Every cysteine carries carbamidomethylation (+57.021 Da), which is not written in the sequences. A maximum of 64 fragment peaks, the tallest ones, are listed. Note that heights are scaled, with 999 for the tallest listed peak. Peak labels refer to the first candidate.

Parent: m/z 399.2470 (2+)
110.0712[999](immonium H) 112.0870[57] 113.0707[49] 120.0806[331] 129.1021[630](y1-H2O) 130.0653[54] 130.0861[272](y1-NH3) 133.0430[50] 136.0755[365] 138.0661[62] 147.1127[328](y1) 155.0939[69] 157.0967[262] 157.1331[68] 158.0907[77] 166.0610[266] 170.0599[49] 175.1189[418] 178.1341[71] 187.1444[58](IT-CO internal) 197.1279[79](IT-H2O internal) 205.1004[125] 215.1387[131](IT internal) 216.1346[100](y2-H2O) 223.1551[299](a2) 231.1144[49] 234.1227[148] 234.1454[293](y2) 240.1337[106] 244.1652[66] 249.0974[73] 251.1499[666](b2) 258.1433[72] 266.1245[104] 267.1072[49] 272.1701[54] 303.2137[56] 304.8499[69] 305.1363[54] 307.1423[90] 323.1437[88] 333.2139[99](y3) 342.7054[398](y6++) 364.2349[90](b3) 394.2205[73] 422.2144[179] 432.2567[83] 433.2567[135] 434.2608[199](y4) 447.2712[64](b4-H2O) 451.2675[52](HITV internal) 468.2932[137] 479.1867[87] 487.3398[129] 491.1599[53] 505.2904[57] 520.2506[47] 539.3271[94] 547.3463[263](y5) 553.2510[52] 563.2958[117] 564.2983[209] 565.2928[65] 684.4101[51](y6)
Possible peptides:
1. LHITVSK	0.99
Molecular formula: C36H64N10O10
Calculated mass: 796.4807 Da
Precursor error: -1.6 ppm
Cleavages seen: 6 of 6
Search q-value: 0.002
From protein: Ras-related GTP-binding protein C (Rragc, Q99K70)
Residues: 156-162
Organism: Mus musculus
Residues whose order the peaks leave open: none

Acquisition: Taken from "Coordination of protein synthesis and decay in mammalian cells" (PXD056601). organism=Mus musculus. Proteins were proteolysed with trypsin. Precursors were fragmented using HCD; instrument: Orbitrap Exploris 480.